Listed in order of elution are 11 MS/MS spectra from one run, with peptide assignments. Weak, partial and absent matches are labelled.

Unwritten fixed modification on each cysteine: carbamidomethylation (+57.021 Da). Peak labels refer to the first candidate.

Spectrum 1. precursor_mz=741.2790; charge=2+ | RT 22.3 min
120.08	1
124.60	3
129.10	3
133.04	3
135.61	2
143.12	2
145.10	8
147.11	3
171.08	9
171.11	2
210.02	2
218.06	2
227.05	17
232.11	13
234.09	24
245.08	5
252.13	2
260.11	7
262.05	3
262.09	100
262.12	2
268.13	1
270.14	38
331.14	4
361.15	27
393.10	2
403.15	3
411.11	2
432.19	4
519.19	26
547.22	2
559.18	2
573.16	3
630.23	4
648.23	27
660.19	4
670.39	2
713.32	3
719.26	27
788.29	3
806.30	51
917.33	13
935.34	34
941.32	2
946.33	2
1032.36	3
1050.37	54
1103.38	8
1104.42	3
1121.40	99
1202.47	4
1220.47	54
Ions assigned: 147.11 y1, 519.19 y4, 648.23 y5, 719.26 y6, 806.30 y7, 935.34 y8, 1050.37 y9, 1121.40 y10, 1220.47 y11, 262.09 b2, 361.15 b3, 432.19 b4, 547.22 b5, 129.10 y1-H2O, 788.29 y7-H2O, 917.33 y8-H2O, 1032.36 y9-H2O, 1103.38 y10-H2O, 1202.47 y11-H2O, 234.09 a2, 143.12 internal-VA-CO, 171.11 internal-VA, 232.11 internal-CV-CO, 245.08 internal-DE, 260.11 internal-CV, 331.14 internal-CVA, 403.15 internal-ADES, 133.04 immonium C(cam)
Assignment: TCVADESAEN[Ammonia-loss]CDK (0.75)
Precursor neutral mass: 1480.543 Da

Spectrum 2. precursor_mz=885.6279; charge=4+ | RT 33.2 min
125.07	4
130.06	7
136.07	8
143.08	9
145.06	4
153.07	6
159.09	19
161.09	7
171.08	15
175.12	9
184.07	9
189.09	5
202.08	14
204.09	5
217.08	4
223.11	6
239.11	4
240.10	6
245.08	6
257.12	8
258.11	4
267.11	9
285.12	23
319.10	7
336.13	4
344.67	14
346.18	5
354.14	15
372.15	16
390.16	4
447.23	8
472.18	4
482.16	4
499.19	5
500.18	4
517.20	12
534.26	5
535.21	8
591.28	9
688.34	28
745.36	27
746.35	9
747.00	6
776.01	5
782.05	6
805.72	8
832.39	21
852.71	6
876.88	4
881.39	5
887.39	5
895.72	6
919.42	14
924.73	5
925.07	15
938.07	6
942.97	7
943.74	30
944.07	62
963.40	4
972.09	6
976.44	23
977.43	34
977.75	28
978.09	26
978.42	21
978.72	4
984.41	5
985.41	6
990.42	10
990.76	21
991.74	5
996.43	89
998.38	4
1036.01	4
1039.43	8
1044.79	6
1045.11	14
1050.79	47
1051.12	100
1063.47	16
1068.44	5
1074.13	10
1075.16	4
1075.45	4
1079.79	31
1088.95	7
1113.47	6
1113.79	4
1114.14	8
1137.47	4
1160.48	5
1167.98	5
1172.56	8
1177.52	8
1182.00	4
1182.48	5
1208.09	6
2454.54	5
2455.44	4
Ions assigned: no assignments
Assignment: no confident match
Precursor neutral mass: 3538.482 Da

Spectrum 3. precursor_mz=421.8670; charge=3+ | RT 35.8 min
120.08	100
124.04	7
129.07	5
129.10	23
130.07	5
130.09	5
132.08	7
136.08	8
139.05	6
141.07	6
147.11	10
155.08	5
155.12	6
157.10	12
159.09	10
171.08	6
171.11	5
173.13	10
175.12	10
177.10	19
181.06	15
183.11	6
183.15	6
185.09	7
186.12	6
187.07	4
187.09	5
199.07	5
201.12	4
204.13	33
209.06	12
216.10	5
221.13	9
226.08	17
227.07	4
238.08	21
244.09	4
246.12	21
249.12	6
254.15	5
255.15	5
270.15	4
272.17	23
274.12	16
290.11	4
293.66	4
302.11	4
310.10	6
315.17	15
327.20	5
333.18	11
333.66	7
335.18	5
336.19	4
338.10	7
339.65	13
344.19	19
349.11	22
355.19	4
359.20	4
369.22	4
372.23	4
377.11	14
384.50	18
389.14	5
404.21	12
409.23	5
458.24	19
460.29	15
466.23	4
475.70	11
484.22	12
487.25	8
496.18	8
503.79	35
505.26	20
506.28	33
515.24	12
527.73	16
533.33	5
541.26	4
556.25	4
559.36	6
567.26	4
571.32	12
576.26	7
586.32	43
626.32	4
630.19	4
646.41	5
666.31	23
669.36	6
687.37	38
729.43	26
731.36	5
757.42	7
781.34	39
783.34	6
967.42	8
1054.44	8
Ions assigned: 147.11 y1, 204.13 y2, 333.18 y3, 404.21 y4, 487.25 y5, 586.32 y6, 293.66 y6(2+), 687.37 y7, 344.19 y7(2+), 244.09 b2, 129.10 y1-H2O, 130.09 y1-NH3, 186.12 y2-H2O, 315.17 y3-H2O, 669.36 y7-H2O, 335.18 y7-H2O(2+), 226.08 b2-H2O, 227.07 b2-NH3, 216.10 a2, 254.15 internal-VT[Dehydrated]A, 120.08 immonium F
Assignment: ENEGFTVT[Dehydrated]AEGK (0.35) / ENEGFT[Dehydrated]VTAEGK (0.25)
Same sequence; the site is what is uncertain.
Precursor neutral mass: 1262.579 Da

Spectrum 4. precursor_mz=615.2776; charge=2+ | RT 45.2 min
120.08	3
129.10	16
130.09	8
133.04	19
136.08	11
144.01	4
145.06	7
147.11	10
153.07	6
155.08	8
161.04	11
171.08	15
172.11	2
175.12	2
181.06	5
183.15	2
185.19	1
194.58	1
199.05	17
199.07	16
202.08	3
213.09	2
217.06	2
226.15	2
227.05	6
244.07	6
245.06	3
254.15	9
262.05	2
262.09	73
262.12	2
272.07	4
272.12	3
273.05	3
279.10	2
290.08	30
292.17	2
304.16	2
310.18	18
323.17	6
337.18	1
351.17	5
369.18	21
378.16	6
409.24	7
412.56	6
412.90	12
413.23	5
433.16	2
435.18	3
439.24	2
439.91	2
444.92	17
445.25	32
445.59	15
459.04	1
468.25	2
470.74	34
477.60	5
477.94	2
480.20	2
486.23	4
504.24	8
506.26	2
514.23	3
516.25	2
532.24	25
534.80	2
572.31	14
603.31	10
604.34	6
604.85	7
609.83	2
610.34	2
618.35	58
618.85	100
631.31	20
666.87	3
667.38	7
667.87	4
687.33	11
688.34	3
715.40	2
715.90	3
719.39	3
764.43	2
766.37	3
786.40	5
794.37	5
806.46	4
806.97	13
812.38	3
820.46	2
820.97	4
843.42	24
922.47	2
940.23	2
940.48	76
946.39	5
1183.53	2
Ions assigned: 147.11 y1, 310.18 y2, 409.24 y3, 572.31 y4, 687.33 y5, 786.40 y6, 843.42 y7, 940.48 y8, 470.74 y8(2+), 290.08 b2, 129.10 y1-H2O, 130.09 y1-NH3, 292.17 y2-H2O, 272.07 b2-H2O, 133.04 a1, 262.09 a2, 254.15 internal-PGV, 272.12 internal-GVD, 369.18 internal-PGVD, 378.16 internal-VDY, 435.18 internal-GVDY, 532.24 internal-PGVDY, 631.31 internal-PGVDYV, 136.08 immonium Y
Assignment: CEPGVDYVYK (0.99)
Precursor neutral mass: 1228.541 Da

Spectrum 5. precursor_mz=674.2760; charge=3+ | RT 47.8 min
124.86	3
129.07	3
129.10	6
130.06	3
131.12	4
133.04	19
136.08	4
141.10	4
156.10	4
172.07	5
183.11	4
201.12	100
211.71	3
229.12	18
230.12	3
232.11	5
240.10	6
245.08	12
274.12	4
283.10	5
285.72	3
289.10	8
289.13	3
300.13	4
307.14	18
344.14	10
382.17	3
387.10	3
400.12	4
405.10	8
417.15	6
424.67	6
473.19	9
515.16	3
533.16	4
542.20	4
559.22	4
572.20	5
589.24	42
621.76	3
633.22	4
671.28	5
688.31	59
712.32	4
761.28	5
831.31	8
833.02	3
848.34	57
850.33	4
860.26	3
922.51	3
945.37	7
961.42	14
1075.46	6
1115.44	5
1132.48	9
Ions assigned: 307.14 y2, 589.24 y5, 688.31 y6, 848.34 y7, 424.67 y7(2+), 961.42 y8, 1075.46 y9, 1132.48 y10, 229.12 b2, 344.14 b3, 473.19 b4, 633.22 b5, 761.28 b6, 129.10 y1-H2O, 289.13 y2-H2O, 671.28 y6-NH3, 831.31 y7-NH3, 201.12 a2, 172.07 internal-GN, 245.08 internal-DE, 274.12 internal-LC, 283.10 internal-N[Ammonia-loss]GQ, 289.10 internal-CQ, 300.13 internal-QGN, 382.17 internal-VN[Ammonia-loss]GQ, 405.10 internal-DEC, 417.15 internal-CQQ, 133.04 immonium C(cam)
Assignment: DIDECQQGNLCVN[Ammonia-loss]GQCK (0.45) / DIDECQQGNLCVNGQ[Ammonia-loss]CK (0.25)
Same sequence; the site is what is uncertain.
Precursor neutral mass: 2019.806 Da

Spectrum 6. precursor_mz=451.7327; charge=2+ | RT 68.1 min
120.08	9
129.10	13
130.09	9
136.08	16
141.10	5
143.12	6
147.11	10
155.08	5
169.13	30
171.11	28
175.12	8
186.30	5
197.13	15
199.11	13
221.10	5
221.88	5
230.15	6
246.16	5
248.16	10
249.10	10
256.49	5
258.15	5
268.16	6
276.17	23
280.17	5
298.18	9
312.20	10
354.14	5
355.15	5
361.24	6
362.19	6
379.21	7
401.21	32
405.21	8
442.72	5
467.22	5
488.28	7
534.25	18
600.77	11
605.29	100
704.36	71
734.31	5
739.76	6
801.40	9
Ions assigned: 175.12 y1, 276.17 y2, 405.21 y3, 534.25 y4, 605.29 y5, 704.36 y6, 801.40 y7, 401.21 y7(2+), 199.11 b2, 298.18 b3, 258.15 y2-H2O, 280.17 b3-H2O, 171.11 a2, 442.72 precursor-H2O(2+), 169.13 internal-PV-CO, 197.13 internal-PV, 268.16 internal-PVA
Assignment: TPVAEETR (0.99)
Precursor neutral mass: 901.451 Da

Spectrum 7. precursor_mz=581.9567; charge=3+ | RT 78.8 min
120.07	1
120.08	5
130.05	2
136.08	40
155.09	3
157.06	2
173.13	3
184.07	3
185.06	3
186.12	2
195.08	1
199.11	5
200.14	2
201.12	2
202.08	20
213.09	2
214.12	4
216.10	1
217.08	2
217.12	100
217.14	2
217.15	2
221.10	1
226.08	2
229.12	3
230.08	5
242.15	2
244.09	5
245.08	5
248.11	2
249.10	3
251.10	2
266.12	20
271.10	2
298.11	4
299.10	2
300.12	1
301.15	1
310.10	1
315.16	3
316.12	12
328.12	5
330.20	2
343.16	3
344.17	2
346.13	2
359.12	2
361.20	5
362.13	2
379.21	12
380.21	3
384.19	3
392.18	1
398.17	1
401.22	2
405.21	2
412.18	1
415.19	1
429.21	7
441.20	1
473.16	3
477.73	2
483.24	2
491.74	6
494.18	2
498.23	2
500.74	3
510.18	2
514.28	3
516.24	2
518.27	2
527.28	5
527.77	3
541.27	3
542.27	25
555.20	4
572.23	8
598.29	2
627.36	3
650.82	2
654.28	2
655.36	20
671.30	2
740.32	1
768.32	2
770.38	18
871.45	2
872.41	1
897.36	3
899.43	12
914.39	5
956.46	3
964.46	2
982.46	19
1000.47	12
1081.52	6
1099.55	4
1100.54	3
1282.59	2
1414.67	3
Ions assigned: 120.07 y1, 217.12 y2, 330.20 y3, 266.12 b2, 379.21 b3, 542.27 b4, 655.36 b5, 770.38 b6, 899.43 b7, 1000.47 b8, 500.74 b8(2+), 1099.55 b9, 650.82 b11(2+), 1414.67 b12, 199.11 y2-H2O, 956.46 y9-H2O, 248.11 b2-H2O, 249.10 b2-NH3, 361.20 b3-H2O, 982.46 b8-H2O, 491.74 b8-H2O(2+), 1081.52 b9-H2O, 541.27 b9-H2O(2+), 598.29 b10-H2O(2+), 514.28 a4, 627.36 a5, 173.13 internal-TV-CO, 184.07 internal-NS-H2O, 186.12 internal-VN-CO, 201.12 internal-TV, 202.08 internal-NS, 214.12 internal-VN, 229.12 internal-ID, 242.15 internal-QL, 245.08 internal-DE, 298.11 internal-NSN-H2O, 301.15 internal-VNS, 315.16 internal-TVN, 316.12 internal-NSN, 328.12 internal-DET-H2O, 346.13 internal-DET, 405.21 internal-QLY, 415.19 internal-VNSN, 429.21 internal-NSNI, 136.08 immonium Y
Assignment: HQLYIDETVNSNIPT (0.99)
Precursor neutral mass: 1742.848 Da

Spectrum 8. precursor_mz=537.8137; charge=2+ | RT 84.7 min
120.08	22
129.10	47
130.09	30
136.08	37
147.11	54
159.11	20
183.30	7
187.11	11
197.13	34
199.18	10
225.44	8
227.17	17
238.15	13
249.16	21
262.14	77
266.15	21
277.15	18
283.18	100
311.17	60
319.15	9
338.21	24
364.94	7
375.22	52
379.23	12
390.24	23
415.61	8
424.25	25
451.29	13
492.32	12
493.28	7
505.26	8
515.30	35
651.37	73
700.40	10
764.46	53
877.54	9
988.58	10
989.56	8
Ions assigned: 147.11 y1, 262.14 y2, 375.22 y3, 651.37 y5, 764.46 y6, 877.54 y7, 311.17 b3, 424.25 b4, 700.40 b6, 129.10 y1-H2O, 130.09 y1-NH3, 283.18 a3, 197.13 internal-T[Dehydrated]L, 199.18 internal-LI-CO, 227.17 internal-LI, 249.16 internal-IY-CO, 277.15 internal-IY, 390.24 internal-IIY, 136.08 immonium Y
Assignment: NT[Dehydrated]LIIYLDK (0.85)
Precursor neutral mass: 1073.613 Da

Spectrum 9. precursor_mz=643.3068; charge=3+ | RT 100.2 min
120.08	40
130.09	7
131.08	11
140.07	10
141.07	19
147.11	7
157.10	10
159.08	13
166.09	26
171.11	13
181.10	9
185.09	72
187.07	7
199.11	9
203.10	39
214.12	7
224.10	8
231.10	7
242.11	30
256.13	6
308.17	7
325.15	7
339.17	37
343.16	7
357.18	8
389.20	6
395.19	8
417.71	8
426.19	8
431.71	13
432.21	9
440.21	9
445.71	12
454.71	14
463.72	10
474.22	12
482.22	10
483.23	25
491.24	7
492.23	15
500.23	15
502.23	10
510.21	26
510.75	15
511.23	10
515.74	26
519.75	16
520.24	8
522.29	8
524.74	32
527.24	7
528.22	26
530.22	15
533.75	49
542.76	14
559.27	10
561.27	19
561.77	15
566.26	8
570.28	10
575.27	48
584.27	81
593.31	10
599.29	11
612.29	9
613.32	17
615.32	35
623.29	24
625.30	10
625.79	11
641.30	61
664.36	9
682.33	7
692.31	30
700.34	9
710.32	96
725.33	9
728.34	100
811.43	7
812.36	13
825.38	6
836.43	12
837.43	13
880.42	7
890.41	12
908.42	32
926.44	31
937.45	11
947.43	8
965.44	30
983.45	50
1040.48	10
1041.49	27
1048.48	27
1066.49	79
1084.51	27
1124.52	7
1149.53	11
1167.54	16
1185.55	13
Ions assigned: no assignments
Assignment: unidentified
Precursor neutral mass: 1926.899 Da

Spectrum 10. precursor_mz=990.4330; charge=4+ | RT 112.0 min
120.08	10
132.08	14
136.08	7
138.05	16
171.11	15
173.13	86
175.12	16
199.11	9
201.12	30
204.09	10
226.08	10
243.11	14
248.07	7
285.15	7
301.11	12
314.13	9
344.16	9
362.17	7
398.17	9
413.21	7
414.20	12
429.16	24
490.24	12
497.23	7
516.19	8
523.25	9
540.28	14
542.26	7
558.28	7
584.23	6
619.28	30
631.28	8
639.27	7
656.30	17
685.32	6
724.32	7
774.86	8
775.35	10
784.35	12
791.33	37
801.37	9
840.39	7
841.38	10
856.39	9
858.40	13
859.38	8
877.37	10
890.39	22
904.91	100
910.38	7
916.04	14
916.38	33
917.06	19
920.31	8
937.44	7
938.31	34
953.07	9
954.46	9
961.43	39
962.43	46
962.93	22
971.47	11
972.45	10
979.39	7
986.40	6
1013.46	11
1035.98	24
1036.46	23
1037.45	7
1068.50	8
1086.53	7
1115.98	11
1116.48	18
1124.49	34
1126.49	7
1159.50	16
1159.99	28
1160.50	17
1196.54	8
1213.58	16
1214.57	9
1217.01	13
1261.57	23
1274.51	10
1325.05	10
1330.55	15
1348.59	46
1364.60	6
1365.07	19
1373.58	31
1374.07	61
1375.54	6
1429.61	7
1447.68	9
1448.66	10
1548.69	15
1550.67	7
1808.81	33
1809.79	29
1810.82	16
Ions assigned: 175.12 y1, 490.24 y3, 619.28 y4, 791.33 y6, 890.39 y7, 961.43 y8, 1124.49 y9, 1261.57 y10, 631.28 y10(2+), 1348.59 y11, 1447.68 y12, 724.32 y12(2+), 1548.69 y13, 774.86 y13(2+), 856.39 y14(2+), 1808.81 y15, 904.91 y15(2+), 962.43 y16(2+), 1035.98 y17(2+), 1115.98 y18(2+), 1159.50 y19(2+), 1217.01 y20(2+), 1274.51 y21(2+), 1325.05 y22(2+), 1373.58 y23(2+), 916.04 y23(3+), 201.12 b2, 801.37 b8, 858.40 b9, 971.47 b10, 1213.58 b12, 1365.07 y23-NH3(2+), 540.28 b6-H2O, 784.35 b8-NH3, 840.39 b9-H2O, 841.38 b9-NH3, 954.46 b10-NH3, 1068.50 b11-NH3, 1196.54 b12-NH3, 173.13 a2, 171.11 internal-GL, 199.11 internal-PT, 243.11 internal-NQ, 248.07 internal-SC, 285.15 internal-GLN, 301.11 internal-NEG, 314.13 internal-PTD, 414.20 internal-NEGL, 429.16 internal-PTDD, 516.19 internal-PTDDS, 120.08 immonium F, 136.08 immonium Y, 916.38 y23(3+) isotope, 1116.48 y18(2+) isotope, 1374.07 y23(2+) isotope
Assignment: TVGNSVNEGLNQPTDDSCFDPYTVSHYAVGDEWER (0.99)
Precursor neutral mass: 3957.703 Da

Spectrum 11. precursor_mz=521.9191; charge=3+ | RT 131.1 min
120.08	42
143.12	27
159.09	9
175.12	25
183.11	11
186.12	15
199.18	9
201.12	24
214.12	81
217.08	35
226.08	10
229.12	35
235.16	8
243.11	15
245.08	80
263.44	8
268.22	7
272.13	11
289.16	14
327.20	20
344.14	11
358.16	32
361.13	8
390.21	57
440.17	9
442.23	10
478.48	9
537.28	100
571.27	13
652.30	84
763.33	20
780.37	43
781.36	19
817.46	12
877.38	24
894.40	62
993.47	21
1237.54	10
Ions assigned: 175.12 y1, 289.16 y2, 390.21 y3, 537.28 y4, 652.30 y5, 780.37 y6, 894.40 y7, 993.47 y8, 1237.54 y10, 214.12 b2, 327.20 b3, 442.23 b4, 571.27 b5, 272.13 y2-NH3, 763.33 y6-NH3, 877.38 y7-NH3, 186.12 a2, 201.12 internal-ID-CO, 217.08 internal-DE-CO, 229.12 internal-ID, 243.11 internal-NQ, 245.08 internal-DE, 344.14 internal-DEV, 358.16 internal-IDE, 120.08 immonium F
Assignment: [Carbamyl]-GLIDEVNQDFTNR (0.85)
Precursor neutral mass: 1562.735 Da

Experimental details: The analysed material came from Homo sapiens. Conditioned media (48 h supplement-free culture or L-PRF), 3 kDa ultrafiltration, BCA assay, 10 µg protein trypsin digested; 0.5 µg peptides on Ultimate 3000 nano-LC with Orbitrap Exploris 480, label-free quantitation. The sample: material: L-PRF conditioned medium; extract: conditioned medium, 3 kDa ultrafiltration. The proteins had been digested by trypsin. Note that fragmentation was by HCD.